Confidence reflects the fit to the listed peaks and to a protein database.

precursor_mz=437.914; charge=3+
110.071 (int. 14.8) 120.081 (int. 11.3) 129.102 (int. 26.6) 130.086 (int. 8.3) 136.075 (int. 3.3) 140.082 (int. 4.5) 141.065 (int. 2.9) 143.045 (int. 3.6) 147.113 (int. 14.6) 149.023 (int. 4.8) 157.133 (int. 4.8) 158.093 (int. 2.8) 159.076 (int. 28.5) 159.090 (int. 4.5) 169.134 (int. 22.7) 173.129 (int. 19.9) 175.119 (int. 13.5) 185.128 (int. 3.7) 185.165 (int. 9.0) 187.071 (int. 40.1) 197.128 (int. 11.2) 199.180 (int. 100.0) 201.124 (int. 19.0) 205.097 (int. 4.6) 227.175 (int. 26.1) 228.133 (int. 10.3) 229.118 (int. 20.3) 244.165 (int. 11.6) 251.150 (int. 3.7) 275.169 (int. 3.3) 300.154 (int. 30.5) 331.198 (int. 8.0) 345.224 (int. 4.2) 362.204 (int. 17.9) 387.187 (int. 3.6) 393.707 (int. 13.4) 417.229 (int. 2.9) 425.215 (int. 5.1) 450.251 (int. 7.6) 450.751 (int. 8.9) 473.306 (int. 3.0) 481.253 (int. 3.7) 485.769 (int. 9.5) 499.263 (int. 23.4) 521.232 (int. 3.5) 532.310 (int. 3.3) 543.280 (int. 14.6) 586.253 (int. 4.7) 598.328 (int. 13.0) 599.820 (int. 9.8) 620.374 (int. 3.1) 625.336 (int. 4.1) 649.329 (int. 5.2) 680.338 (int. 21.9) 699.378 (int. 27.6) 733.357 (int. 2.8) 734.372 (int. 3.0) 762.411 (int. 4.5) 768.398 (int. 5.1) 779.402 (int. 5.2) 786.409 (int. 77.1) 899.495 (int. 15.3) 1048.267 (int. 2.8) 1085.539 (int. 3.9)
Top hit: LLDALSTVHSQK (prob. 99%)
Modified residues: none
Matched intensity: 74%
Backbone bonds with an ion: 11 of 11
Protein: Ribosome biogenesis protein BMS1 homolog (BMS1, Q14692)
Taxon: Homo sapiens
Measured neutral mass: 1310.720 Da
Order not fixed by the main ion series: none
Matched peaks:
110.071 (int. 14.8)[imm. H] 120.081 (int. 11.3)[unknown] 129.102 (int. 26.6)[y1-18] 130.086 (int. 8.3)[y1-17] 136.075 (int. 3.3)[unknown] 140.082 (int. 4.5)[unknown] 141.065 (int. 2.9)[unknown] 143.045 (int. 3.6)[unknown] 147.113 (int. 14.6)[y1] 149.023 (int. 4.8)[unknown] 157.133 (int. 4.8)[AL-28 internal] 158.093 (int. 2.8)[unknown] 159.076 (int. 28.5)[DA-28 internal] 159.090 (int. 4.5)[unknown] 169.134 (int. 22.7)[unknown] 173.129 (int. 19.9)[LS-28 internal] 175.119 (int. 13.5)[unknown] 185.128 (int. 3.7)[AL internal] 185.165 (int. 9.0)[unknown] 187.071 (int. 40.1)[DA internal] 197.128 (int. 11.2)[unknown] 199.180 (int. 100.0)[a2] 201.124 (int. 19.0)[LS internal] 205.097 (int. 4.6)[unknown] 227.175 (int. 26.1)[b2] 228.133 (int. 10.3)[unknown] 229.118 (int. 20.3)[LD internal] 244.165 (int. 11.6)[unknown] 251.150 (int. 3.7)[unknown] 275.169 (int. 3.3)[y2] 300.154 (int. 30.5)[LDA internal] 331.198 (int. 8.0)[unknown] 345.224 (int. 4.2)[unknown] 362.204 (int. 17.9)[y3] 387.187 (int. 3.6)[DALS internal] 393.707 (int. 13.4)[y7^2] 417.229 (int. 2.9)[unknown] 425.215 (int. 5.1)[STVH internal] 450.251 (int. 7.6)[y8^2] 450.751 (int. 8.9)[unknown] 473.306 (int. 3.0)[unknown] 481.253 (int. 3.7)[y4-18] 485.769 (int. 9.5)[y9^2] 499.263 (int. 23.4)[y4] 521.232 (int. 3.5)[unknown] 532.310 (int. 3.3)[unknown] 543.280 (int. 14.6)[y10^2] 586.253 (int. 4.7)[unknown] 598.328 (int. 13.0)[y5] 599.820 (int. 9.8)[y11^2] 620.374 (int. 3.1)[unknown] 625.336 (int. 4.1)[unknown] 649.329 (int. 5.2)[unknown] 680.338 (int. 21.9)[unknown] 699.378 (int. 27.6)[y6] 733.357 (int. 2.8)[unknown] 734.372 (int. 3.0)[unknown] 762.411 (int. 4.5)[unknown] 768.398 (int. 5.1)[y7-18] 779.402 (int. 5.2)[unknown] 786.409 (int. 77.1)[y7] 899.495 (int. 15.3)[y8] 1048.267 (int. 2.8)[unknown] 1085.539 (int. 3.9)[y10]

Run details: The sample was sourced from Homo sapiens. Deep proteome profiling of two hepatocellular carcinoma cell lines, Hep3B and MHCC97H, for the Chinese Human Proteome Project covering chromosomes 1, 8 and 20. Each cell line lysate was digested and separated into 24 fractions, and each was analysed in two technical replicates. Sample details: run type: fraction series; strain: Hep3B; material: cells; health: hepatocellular carcinoma; method: Q Exactive, data-dependent LC-MS/MS; fraction: fraction 14. Ions fragmented via HCD.